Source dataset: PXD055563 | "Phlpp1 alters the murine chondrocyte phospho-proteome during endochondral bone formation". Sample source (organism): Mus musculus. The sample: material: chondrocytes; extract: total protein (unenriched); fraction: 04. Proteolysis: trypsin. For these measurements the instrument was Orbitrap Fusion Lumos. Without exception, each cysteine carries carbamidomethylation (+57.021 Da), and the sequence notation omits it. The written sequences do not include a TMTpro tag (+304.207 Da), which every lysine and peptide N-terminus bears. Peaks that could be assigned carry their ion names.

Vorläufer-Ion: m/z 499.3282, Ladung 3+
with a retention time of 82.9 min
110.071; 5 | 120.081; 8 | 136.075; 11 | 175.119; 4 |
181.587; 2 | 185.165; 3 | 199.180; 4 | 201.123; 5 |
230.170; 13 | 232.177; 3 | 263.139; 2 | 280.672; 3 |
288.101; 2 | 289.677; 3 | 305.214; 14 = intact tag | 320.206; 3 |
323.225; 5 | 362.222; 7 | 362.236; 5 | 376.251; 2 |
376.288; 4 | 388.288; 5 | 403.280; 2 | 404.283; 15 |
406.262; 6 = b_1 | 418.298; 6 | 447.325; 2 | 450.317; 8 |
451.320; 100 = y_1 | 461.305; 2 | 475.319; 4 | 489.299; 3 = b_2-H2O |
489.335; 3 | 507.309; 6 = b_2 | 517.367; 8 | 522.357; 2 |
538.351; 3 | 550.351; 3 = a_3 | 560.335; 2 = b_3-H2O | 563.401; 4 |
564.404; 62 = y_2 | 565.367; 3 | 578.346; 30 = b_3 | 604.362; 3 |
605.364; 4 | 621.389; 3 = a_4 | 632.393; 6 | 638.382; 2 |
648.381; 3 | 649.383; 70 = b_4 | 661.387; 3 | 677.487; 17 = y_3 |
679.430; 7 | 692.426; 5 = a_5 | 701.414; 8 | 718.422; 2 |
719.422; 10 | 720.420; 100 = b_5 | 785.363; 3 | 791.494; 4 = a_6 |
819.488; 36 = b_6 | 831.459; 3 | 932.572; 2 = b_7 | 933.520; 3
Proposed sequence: TTAAAVILK (almost certain)
Molecular formula: C56[13C]14H124N12[15N]4O18
Calculated monoisotopic mass: 1494.9631 Da
Precursor error: -0.2 ppm
Explained intensity: 68%
Bond coverage: 8 of 8
Measured neutral mass: 1494.963 Da